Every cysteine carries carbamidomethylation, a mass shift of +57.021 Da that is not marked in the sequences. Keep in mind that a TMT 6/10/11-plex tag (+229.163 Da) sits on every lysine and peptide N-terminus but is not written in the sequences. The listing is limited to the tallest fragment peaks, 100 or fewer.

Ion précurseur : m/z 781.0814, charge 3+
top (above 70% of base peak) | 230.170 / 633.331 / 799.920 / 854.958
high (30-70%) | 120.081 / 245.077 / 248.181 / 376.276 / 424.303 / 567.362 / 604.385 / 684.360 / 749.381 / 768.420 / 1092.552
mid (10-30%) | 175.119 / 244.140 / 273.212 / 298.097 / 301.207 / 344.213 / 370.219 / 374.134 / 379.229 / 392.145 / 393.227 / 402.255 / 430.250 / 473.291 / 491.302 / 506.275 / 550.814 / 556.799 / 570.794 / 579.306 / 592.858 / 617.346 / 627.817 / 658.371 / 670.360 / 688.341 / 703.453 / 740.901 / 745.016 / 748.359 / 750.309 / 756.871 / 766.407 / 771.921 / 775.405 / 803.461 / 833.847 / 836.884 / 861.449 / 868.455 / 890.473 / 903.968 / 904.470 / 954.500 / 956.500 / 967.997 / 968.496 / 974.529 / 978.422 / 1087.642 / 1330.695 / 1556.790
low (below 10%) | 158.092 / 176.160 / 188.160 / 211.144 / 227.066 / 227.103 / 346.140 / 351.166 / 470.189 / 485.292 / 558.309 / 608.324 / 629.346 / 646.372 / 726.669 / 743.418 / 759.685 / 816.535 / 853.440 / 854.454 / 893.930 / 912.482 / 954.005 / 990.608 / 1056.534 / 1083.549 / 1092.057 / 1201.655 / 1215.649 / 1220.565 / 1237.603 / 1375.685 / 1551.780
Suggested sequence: AEAGARPEENLILDAQATSR
Confidence: almost certain
Mods: only the fixed ones; Elemental formula: C95[13C]4H166N29[15N]O35; Calculated mass: 2340.2236 Da; Error: -0.5 ppm; Matched intensity: 41%; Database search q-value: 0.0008; From protein: Fibulin-2 (FBLN2, P98095); Protein positions: 330-349; Taxon: Homo sapiens; Observed mass: 2340.222 Da; Residues whose order the peaks leave open: A3-G4, P7-E8, A17-S19
Explained peaks: y1-NH3 158.092 | y1 175.119 | intact tag 230.170 | y2-H2O 244.140 | a1 273.212 | b1 301.207 | b6++ 393.227 | a2 402.255 | b2 430.250 | int(PEEN) 470.189 | a3 473.291 | b8++ 506.275 | b4 558.309 | b9++ 570.794 | b10++ 627.817 | b5 629.346 | y6 633.331 | b11++ 684.360 | b12++ 740.901 | y7 748.359 | b6-NH3 768.420 | precursor-NH3+++ 775.405 | b14++ 854.958 | y8 861.449 | b15++ 890.473 | b16++ 954.500 | y18++ 956.500 | y9 974.529 | y11 1201.655 | b10-NH3 1237.603 | y12 1330.695 | y14 1556.790

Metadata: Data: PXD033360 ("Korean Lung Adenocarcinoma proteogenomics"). Material from Homo sapiens was analysed. Digestion of the proteins employed trypsin. The spectra come from Q Exactive, and fragmentation was by HCD.